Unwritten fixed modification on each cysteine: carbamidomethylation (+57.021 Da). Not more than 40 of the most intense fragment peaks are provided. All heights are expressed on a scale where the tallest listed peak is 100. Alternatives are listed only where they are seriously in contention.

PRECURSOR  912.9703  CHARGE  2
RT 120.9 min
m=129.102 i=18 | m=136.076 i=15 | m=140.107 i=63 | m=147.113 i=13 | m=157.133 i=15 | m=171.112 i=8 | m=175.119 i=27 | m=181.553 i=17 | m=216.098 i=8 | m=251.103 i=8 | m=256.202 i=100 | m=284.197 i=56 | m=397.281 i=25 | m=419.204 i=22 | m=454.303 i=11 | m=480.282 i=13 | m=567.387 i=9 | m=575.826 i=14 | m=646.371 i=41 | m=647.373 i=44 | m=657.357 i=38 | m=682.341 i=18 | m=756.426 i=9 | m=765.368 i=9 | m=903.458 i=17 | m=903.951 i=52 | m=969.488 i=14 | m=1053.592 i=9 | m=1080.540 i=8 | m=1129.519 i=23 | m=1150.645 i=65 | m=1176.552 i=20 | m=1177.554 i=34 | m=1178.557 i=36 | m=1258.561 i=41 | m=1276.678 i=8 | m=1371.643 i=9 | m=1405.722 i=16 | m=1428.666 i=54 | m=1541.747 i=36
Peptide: K[Propionyl]VIGIECSSISDYAVK
Chance of being right: 90%
Also possible: n/a
Modifications: propionylation on K1
Chemical formula: C80H133N19O27S
Calculated monoisotopic mass: 1823.9339 Da
Precursor error: -4.3 ppm
Matched intensity: 46%
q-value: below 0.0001
Observed mass: 1823.926 Da
Residues the ladder does not order: K1-V2, S8-I10, S11-D12, Y13-V15
Annotation: {"y1": 147.113, "y4": 480.282, "y6": 682.341, "y9": 969.488, "y10": 1129.519, "y11": 1258.561, "y12": 1371.643, "y13": 1428.666, "y14": 1541.747, "b2": 284.197, "b3": 397.281, "b4": 454.303, "b5": 567.387, "y1-H2O": 129.102, "a1": 157.133, "a2": 256.202, "int(IG)": 171.112, "immonium Y": 136.076}

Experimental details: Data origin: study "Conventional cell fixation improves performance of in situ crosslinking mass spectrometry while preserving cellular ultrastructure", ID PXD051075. Species in the dataset: Escherichia coli and Homo sapiens. Conditions of this sample: strain: A549; material: cells; treatment: 4% formaldehyde fixation; dose: 1 mM labeling reagent; time: 30 min labeling; medium: Ham's F-12K with 10% FBS. Proteins were proteolysed with trypsin. Which instrument and fragmentation? Orbitrap Eclipse and HCD.